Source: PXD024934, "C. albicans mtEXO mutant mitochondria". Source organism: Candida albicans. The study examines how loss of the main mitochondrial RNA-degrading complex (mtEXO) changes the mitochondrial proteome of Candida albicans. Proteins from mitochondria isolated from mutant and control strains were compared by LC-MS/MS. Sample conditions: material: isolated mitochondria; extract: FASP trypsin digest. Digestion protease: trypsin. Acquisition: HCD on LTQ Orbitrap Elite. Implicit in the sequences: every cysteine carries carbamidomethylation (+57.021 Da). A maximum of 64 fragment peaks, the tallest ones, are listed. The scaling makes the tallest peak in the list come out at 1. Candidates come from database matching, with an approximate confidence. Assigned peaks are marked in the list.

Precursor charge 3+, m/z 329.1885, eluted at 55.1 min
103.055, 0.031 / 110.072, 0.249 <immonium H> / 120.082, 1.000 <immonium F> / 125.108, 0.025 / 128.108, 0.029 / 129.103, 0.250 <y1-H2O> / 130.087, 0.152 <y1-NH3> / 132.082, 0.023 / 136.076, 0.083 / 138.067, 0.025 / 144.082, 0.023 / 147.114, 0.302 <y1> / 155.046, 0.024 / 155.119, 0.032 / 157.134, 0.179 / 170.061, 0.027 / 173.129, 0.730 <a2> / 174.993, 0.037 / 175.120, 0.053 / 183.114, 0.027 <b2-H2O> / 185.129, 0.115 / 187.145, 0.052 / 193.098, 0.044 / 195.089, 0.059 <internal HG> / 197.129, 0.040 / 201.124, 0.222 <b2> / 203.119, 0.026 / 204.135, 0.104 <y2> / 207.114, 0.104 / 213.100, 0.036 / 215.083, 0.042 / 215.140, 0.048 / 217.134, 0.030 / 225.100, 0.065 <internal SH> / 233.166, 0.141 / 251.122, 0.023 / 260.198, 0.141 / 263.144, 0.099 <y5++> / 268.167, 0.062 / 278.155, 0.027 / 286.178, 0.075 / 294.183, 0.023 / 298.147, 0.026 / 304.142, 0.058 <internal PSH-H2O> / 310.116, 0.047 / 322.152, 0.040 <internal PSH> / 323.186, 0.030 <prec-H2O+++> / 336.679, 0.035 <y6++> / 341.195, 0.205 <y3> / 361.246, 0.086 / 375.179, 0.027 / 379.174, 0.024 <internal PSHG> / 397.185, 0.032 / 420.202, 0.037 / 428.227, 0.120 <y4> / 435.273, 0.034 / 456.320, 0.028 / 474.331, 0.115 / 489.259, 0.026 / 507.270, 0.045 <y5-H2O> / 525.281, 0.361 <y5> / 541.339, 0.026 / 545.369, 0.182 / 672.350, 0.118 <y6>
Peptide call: LSLFPSHGK (0.99)
Intensity explained: 65%
Backbone bonds with an ion: 7 of 8
Taxon: Candida albicans
Measured neutral mass: 984.544 Da
Order not shown by the fragments: L1-S2